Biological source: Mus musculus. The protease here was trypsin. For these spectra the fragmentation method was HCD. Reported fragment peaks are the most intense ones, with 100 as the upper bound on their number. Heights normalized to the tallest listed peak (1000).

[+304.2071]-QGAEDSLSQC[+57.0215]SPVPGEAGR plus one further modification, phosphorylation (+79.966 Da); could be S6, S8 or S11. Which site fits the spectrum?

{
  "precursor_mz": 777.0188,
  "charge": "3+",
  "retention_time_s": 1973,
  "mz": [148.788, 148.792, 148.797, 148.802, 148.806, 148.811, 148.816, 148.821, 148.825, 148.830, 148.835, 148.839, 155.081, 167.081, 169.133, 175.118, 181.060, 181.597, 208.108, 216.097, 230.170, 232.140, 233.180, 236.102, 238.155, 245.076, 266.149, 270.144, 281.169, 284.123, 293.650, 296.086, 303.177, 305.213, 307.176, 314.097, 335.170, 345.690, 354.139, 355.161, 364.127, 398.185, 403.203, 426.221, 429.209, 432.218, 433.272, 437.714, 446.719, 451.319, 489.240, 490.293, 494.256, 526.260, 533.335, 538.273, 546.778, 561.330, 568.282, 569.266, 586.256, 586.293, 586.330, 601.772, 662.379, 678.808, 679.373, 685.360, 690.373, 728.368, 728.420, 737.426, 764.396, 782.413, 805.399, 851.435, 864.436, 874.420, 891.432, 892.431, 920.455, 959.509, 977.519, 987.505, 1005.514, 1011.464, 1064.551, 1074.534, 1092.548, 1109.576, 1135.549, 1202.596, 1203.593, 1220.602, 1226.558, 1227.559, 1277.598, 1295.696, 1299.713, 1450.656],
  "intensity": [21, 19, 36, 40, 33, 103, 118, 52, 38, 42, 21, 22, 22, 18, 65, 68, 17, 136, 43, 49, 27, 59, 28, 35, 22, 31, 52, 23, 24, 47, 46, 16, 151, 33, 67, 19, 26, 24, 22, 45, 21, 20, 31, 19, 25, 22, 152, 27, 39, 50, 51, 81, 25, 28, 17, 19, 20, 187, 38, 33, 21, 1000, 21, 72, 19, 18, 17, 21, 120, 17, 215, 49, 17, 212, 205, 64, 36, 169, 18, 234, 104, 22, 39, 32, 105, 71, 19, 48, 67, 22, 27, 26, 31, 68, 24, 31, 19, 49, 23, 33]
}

Agreement with b8+ at 1092.548 and b9+ at 1220.602 is found for S11 but not for S8. S11 accounts for b6+ at 892.431, b7+ at 1005.514 and b9+ at 1220.602, which S6 cannot do. The modification sits at S11, so the peptide is [+304.2071]-QGAEDSLSQC[+57.0215]S[+79.9663]PVPGEAGR.

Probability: 99%
Annotated peaks: {"175.118": "y1+", "232.140": "y2+", "303.177": "y3+", "432.218": "y4+", "489.240": "y5+", "586.293": "y6+", "293.650": "y6++", "685.360": "y7+", "782.413": "y8+", "433.272": "b1+", "490.293": "b2+", "561.330": "b3+", "690.373": "b4+", "805.399": "b5+", "892.431": "b6+", "1005.514": "b7+", "1092.548": "b8+", "1220.602": "b9+", "568.282": "y6-H2O+", "569.266": "y6-NH3+", "764.396": "y8-H2O+", "851.435": "y9-H3PO4+", "426.221": "y9-H3PO4++", "1011.464": "y10-H3PO4+", "1226.558": "y12-H3PO4+", "874.420": "b6-H2O+", "987.505": "b7-H2O+", "1074.534": "b8-H2O+", "1202.596": "b9-H2O+", "533.335": "a3+", "662.379": "a4+", "864.436": "a6+", "977.519": "a7+", "1064.551": "a8+", "155.081": "int(PG)", "216.097": "int(SQ)", "245.076": "int(ED)", "284.123": "int(PGE)", "355.161": "int(PGEA)", "364.127": "int(S[+79.9663]PV)", "305.213": "whole tag", "1203.593": "b9-H2O+ M+1", "1227.559": "y12-H3PO4+ M+1"}